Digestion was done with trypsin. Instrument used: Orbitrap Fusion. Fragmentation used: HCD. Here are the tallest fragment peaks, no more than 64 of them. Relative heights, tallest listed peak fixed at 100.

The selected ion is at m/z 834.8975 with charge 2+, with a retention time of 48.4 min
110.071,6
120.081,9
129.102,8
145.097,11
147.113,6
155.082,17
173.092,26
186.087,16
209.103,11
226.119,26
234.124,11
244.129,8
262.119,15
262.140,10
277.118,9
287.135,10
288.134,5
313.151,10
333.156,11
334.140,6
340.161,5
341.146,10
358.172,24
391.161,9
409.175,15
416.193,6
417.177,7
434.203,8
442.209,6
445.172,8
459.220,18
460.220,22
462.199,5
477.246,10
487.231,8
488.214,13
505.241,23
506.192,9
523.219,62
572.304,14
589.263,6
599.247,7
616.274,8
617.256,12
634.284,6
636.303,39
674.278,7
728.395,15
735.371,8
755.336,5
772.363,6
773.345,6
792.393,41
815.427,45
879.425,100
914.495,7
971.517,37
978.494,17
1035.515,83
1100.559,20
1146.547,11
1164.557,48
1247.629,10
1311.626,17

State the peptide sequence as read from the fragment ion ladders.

Precursor neutral mass is 1667.780 Da (m/z 834.8975, charge state 2+).

The y series is read from the C-terminus and starts from water plus a proton (19.018):
y1 147.113: +128.095 = K
y2 262.140: +115.027 = D
y3 409.175: +147.035 = M(+15.99)
y4 523.219: +114.044 = N
y5 636.303: +113.084 = L/I
y6 735.371: +99.068 = V
y7 792.393: +57.022 = G
y8 879.425: +87.032 = S
y9 978.494: +99.069 = V
y10 1035.515: +57.021 = G
y11 1164.557: +129.042 = E
y12 1311.626: +147.069 = F
Whole peptide (MH+) minus the last y ion: 357.16 = residues left unassigned

Reading the b ions from the N-terminus, with a proton (1.007) as the start:
b2 173.092: +172.085 = tentatively A + T, order unknown
b3 244.129: +71.037 = A
b4 358.172: +114.043 = N
b5 505.241: +147.069 = F
b6 634.284: +129.043 = E

Sequence with mass gaps: [172.085 Da]ANFEGVSGVLNM[Oxidation]DK. L = Leu or Ile.

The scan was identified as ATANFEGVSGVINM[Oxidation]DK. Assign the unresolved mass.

172.085 Da is AT, whose residues add up to 172.085.
The whole peptide comes to 1667.782 Da, against 1667.780 measured.

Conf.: high
Assigned peaks:
120.081 imm F
129.102 y(1)-H2O
145.097 a(2)
147.113 y(1)
155.082 b(2)-H2O
173.092 b(2)
186.087 int AN
226.119 b(3)-H2O
234.124 int NF-CO
244.129 b(3)
262.119 int NF
262.140 y(2)
277.118 int FE
287.135 int TAN
333.156 int ANF
334.140 int FEG
340.161 b(4)-H2O
341.146 b(4)-NH3
358.172 b(4)
391.161 y(3)-H2O
409.175 y(3)
434.203 int TANF
459.220 y(4)-CH4SO
462.199 int ANFE
477.246 a(5)
487.231 b(5)-H2O
488.214 b(5)-NH3
505.241 b(5)
506.192 y(4)-NH3
523.219 y(4)
572.304 y(5)-CH4SO
616.274 b(6)-H2O
617.256 b(6)-NH3
634.284 b(6)
636.303 y(5)
674.278 b(7)-NH3
728.395 y(7)-CH4SO
735.371 y(6)
772.363 b(8)-H2O
773.345 b(8)-NH3
792.393 y(7)
815.427 y(8)-CH4SO
879.425 y(8)
914.495 y(9)-CH4SO
971.517 y(10)-CH4SO
978.494 y(9)
1035.515 y(10)
1100.559 y(11)-CH4SO
1146.547 y(11)-H2O
1164.557 y(11)
1247.629 y(12)-CH4SO
1311.626 y(12)